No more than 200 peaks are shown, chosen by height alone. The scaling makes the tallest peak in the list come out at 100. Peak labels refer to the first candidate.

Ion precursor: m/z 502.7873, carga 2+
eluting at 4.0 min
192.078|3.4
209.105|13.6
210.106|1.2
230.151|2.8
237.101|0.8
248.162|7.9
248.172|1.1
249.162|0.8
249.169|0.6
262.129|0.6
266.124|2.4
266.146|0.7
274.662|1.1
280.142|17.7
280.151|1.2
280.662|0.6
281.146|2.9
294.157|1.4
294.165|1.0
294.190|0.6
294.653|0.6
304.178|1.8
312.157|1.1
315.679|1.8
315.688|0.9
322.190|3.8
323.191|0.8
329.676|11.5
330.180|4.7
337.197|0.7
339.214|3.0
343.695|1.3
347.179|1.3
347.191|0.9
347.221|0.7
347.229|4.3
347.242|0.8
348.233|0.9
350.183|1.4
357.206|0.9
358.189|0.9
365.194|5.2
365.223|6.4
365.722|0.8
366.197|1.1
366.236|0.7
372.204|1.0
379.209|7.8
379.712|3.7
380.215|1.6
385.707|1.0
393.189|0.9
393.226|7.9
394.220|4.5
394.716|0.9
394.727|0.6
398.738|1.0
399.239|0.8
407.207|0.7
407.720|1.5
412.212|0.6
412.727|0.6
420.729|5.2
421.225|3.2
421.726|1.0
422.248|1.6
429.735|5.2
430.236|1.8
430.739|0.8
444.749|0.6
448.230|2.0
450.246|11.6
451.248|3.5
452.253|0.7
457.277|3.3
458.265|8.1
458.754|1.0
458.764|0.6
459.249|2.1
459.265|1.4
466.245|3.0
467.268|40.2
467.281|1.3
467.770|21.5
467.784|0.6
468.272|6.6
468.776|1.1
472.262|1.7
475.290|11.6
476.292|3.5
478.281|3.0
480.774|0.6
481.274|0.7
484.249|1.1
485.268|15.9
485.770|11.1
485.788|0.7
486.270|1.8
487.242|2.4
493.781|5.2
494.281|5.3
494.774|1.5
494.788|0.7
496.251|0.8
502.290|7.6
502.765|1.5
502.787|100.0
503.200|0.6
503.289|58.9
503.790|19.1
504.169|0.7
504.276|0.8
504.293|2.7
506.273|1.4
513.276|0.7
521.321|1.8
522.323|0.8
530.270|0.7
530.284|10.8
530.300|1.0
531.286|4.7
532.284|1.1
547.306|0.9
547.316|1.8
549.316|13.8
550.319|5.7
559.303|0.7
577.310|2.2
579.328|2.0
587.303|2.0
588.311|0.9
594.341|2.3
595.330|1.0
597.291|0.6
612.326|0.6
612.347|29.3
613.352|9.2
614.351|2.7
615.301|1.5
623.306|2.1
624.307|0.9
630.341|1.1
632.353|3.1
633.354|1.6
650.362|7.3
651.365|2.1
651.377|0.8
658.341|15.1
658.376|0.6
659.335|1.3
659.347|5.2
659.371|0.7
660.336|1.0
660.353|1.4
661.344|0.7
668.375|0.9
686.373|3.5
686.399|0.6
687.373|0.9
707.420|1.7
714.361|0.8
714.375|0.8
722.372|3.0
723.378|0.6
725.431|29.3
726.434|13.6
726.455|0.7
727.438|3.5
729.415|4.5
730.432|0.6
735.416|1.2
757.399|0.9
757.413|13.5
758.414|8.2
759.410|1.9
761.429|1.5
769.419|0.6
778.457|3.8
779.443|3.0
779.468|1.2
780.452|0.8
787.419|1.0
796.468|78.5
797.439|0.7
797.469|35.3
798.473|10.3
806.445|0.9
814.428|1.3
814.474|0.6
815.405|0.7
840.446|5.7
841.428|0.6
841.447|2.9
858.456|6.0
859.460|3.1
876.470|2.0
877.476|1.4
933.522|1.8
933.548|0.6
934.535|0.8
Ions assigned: 248.162 [y2 +TK], 347.229 [y3 +V], 475.290 [y4 +Q], 612.347 [y5 +H], 725.431 [y6 +I], 796.468 [y7 +A], 398.738 [y7++], 933.522 [y8 +H], 467.268 [y8++], 209.105 [b2 +AH], 280.142 [b3 +A], 393.226 [b4 +I], 530.284 [b5 +H], 658.341 [b6 +Q], 329.676 [b6++], 757.413 [b7 +V], 379.209 [b7++], 858.456 [b8 +T], 429.735 [b8++], 230.151 [y2-H2O], 457.277 [y4-H2O], 458.265 [y4-NH3], 594.341 [y5-H2O], 595.330 [y5-NH3], 707.420 [y6-H2O], 778.457 [y7-H2O], 779.443 [y7-NH3], 458.754 [y8-NH3++], 262.129 [b3-H2O], 840.446 [b8-H2O], 841.428 [b8-NH3], 420.729 [b8-H2O++], 421.225 [b8-NH3++], 502.290 [a5], 729.415 [a7], 493.781 [precursor-H2O++], 494.281 [precursor-NH3++], 502.787 [precursor++], 266.124 [internal-HQ], 322.190 [internal-HAI], 365.194 [internal-HQV], 450.246 [internal-AIHQ], 459.249 [internal-HAIH], 466.245 [internal-HQVT], 478.281 [internal-IHQV], 210.106 [b2 M+1], 281.146 [b3 M+1], 323.191 [internal-HAI M+1], 330.180 [b6++ M+1], 348.233 [y3 M+1], 366.197 [internal-HQV M+1], 379.712 [b7++ M+1], 380.215 [b7++ M+2], 399.239 [y7++ M+1], 421.726 [b8-NH3++ M+1], 430.236 [b8++ M+1], 430.739 [b8++ M+2], 451.248 [internal-AIHQ M+1], 452.253 [internal-AIHQ M+2], 467.770 [y8++ M+1], 468.272 [y8++ M+2], 468.776 [y8++ M+3], 476.292 [y4 M+1], 503.289 [precursor++ M+1], 503.790 [precursor++ M+2], 504.293 [precursor++ M+3], 531.286 [b5 M+1], 532.284 [b5 M+2], 613.352 [y5 M+1], 614.351 [y5 M+2], 659.347 [b6 M+1], 660.353 [b6 M+2], 726.434 [y6 M+1], 727.438 [y6 M+2], 758.414 [b7 M+1], 780.452 [y7-NH3 M+1], 797.469 [y7 M+1], 798.473 [y7 M+2], 841.447 [b8-H2O M+1], 859.460 [b8 M+1]
Candidate sequences:
  AHAIHQVTK (confidence 0.90)
Chemical formula: C44H73N15O12 | Mass error: +3.7 ppm | Precursor neutral mass: 1003.560 Da | Order taken from the database: none

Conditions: Sample source (organism): Mus musculus. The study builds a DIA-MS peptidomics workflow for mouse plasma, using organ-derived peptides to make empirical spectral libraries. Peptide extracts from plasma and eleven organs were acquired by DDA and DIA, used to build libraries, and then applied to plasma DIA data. Conditions of this sample: material: liver; extract: endogenous peptide extract. Protease: none. Source instrument: timsTOF HT.